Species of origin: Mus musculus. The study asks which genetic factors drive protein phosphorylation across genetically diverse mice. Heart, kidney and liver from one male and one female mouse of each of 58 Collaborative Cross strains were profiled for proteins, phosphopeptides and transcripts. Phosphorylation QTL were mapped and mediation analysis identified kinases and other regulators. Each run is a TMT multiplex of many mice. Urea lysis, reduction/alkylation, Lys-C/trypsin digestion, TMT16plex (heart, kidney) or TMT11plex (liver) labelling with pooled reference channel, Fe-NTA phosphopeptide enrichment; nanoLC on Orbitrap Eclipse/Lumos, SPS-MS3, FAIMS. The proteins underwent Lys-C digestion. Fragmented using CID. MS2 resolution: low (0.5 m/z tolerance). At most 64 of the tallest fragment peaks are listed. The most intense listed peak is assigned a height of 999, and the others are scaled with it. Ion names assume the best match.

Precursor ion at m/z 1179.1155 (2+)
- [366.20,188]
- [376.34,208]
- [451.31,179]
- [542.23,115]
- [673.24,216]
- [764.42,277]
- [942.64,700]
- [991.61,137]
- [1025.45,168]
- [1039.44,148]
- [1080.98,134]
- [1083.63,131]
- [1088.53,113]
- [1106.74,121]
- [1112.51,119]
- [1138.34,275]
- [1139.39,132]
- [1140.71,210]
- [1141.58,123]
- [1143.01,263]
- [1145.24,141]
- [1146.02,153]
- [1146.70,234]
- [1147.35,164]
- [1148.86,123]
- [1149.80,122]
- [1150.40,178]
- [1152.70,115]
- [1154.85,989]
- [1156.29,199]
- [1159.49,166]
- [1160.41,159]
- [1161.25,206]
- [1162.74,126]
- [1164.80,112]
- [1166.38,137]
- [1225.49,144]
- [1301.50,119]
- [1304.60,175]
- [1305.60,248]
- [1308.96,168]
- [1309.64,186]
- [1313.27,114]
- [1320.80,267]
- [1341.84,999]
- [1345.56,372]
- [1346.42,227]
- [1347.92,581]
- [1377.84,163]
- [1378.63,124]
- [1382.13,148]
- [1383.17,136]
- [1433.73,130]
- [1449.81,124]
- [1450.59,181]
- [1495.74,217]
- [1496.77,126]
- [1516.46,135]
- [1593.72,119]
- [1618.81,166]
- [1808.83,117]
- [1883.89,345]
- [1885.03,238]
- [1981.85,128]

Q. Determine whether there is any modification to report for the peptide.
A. Yes. The peptide carries the following: a TMTpro tag on the N-terminus, phosphorylation on S3, carbamidomethylation on C11 and a TMTpro tag on K16.

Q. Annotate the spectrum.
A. y1 +K[TMTpro] (451.31), y9 (1320.80), y10 +I (1433.73), y12 +AN (1618.81), y14 +S[Phospho]V (1885.03), y15++ +P (991.61), b1 +[TMTpro]-A (376.34), b12 (1593.72), y15-H3PO4 (1883.89), y15-H3PO4++ (942.64), b9-H3PO4 (1083.63), b12-H3PO4 (1495.74), b12-H3PO4 iso1 (1496.77)

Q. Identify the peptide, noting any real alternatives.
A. [TMTpro]-APS[Phospho]VANIGSHC[Carbamidomethyl]DLSLK[TMTpro]
Confidence in the match: very strong, 99%

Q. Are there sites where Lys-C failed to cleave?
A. No missed cleavages.